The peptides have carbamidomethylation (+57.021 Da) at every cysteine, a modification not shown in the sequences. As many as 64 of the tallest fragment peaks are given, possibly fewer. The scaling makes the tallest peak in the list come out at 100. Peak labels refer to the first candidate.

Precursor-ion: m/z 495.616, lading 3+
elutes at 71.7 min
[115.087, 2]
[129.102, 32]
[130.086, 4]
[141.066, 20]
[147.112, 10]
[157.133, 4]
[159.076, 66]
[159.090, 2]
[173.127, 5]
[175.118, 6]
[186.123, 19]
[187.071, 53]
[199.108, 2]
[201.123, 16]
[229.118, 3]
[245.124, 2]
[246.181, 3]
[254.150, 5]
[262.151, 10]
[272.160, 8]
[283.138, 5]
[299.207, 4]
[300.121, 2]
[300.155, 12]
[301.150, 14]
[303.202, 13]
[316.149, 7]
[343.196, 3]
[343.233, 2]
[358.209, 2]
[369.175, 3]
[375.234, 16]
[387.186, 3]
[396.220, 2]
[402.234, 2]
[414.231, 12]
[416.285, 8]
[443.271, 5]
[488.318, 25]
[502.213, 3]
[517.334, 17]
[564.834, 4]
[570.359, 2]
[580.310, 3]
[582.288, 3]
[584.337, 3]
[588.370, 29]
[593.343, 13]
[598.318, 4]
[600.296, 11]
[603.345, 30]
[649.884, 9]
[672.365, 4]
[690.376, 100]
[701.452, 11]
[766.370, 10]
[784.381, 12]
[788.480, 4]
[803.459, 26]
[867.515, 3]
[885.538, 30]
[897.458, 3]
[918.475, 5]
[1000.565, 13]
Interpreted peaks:
147.112  y1 +K
246.181  y2 +V
303.202  y3 +G
416.285  y4 +L
517.334  y5 +T
588.370  y6 +A
701.452  y7 +L
788.480  y8 +S
885.538  y9 +P
443.271  y9++
1000.565  y10 +D
564.834  y11++ +K
593.343  y12++ +G
649.884  y13++ +L
187.071  b2 +DA
300.155  b3 +L
600.296  b6 +GKD
784.381  b8 +PS
897.458  b9 +L
129.102  y1-H2O
130.086  y1-NH3
570.359  y6-H2O
584.337  y12-H2O++
582.288  b6-H2O
766.370  b8-H2O
159.076  a2
272.160  a3
173.127  internal SL-CO
186.123  internal GK
201.123  internal SL
299.207  internal LGK
301.150  internal GKD
343.196  internal ATLG
414.231  internal LGKD
Best hit: DALGKDPSLATLGVK
Probability correct: 99%
Lower-ranked matches: none in contention
Theoretical neutral mass: 1483.8246 Da
Matched intensity: 60%
Cleavages seen: 13 of 14
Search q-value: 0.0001
Observed mass: 1483.826 Da

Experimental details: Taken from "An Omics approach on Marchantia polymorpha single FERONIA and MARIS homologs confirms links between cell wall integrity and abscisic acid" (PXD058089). The sample material stems from Marchantia polymorpha. The sample: run type: fraction series; material: thallus with rhizoids; pooled conditions: Tak-1, Tak-2, Mpfer-1, Mpmri-1; extract: strong cation exchange fractionation; fraction: SCX fraction 6. Digestion: trypsin. Fragmentation was carried out by HCD, with Q Exactive Plus as the instrument.